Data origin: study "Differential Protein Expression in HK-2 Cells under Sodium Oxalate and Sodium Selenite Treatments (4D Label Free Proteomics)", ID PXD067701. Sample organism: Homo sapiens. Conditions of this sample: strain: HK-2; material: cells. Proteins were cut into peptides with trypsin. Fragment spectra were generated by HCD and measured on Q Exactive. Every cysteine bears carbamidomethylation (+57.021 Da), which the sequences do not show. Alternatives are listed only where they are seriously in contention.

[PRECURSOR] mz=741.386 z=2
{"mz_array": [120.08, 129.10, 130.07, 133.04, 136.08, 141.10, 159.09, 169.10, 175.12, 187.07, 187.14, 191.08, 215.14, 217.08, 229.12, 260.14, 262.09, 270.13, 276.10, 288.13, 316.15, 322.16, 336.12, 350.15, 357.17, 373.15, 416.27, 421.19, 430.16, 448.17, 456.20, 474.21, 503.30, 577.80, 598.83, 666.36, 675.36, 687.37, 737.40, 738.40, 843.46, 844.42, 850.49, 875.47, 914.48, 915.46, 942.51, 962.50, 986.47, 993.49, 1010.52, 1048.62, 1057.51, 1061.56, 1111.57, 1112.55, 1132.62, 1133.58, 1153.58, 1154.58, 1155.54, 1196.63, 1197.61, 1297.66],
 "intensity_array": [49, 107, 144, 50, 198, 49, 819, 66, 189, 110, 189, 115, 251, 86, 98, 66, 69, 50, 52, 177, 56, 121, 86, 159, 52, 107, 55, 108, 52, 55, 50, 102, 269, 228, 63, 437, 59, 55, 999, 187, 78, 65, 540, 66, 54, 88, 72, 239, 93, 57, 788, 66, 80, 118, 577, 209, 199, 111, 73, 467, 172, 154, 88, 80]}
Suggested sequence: YWAVSSLTGENVR
Est. probability: 80%
Other candidates: n/a
Observed mass: 1480.757 Da
Marked peaks:
* 159.09 = immonium W
* 962.50 = y_9
* 1132.62 = y_11
* 136.08 = immonium Y
* 175.12 = y_1
* 350.15 = b_2
* 322.16 = a_2
* 1061.56 = y_10
* 421.19 = b_3
* 875.47 = y_8
* 675.36 = y_6